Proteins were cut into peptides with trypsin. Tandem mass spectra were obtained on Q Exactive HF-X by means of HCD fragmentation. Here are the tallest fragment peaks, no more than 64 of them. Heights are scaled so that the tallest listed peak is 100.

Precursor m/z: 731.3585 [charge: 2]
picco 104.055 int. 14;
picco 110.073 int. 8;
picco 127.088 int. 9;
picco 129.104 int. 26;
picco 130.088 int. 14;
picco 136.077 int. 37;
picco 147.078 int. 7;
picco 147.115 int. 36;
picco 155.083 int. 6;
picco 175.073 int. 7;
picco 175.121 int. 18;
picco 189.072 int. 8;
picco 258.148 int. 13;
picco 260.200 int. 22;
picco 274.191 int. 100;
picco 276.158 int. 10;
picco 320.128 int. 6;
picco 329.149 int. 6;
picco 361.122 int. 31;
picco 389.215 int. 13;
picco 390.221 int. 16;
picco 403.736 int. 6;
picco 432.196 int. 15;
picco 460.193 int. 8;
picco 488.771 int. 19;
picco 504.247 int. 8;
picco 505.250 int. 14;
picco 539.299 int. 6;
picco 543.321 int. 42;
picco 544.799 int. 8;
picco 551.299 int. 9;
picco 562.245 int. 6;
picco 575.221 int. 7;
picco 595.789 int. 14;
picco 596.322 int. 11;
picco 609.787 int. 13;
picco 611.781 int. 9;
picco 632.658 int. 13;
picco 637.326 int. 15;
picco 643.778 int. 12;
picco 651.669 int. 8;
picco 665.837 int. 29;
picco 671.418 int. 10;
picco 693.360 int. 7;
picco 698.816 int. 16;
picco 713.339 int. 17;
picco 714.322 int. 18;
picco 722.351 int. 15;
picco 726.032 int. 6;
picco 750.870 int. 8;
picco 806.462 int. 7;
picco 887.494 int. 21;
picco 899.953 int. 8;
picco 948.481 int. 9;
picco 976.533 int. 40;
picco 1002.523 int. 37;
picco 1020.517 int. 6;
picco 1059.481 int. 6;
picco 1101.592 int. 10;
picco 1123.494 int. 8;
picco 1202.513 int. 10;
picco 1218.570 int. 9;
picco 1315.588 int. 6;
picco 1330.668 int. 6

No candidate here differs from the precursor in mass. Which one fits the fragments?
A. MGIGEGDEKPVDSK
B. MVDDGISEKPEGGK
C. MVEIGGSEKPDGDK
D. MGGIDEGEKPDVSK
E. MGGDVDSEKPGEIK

MGGDVDSEKPGEIK, candidate E.

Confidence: confident
Peaks accounted for:
* 104.055 = immonium M
* 129.104 = y1-H2O
* 130.088 = y1-NH3
* 147.115 = y1
* 189.072 = b2
* 260.200 = y2
* 329.149 = int GGDV
* 361.122 = b4
* 432.196 = a5
* 460.193 = b5
* 543.321 = y5
* 551.299 = y10^2
* 575.221 = b6
* 637.326 = y12^2
* 665.837 = y13^2
* 671.418 = y6
* 722.351 = p-H2O^2
* 887.494 = y8
* 1002.523 = y9
* 1101.592 = y10
* 1202.513 = b12
* 1330.668 = y13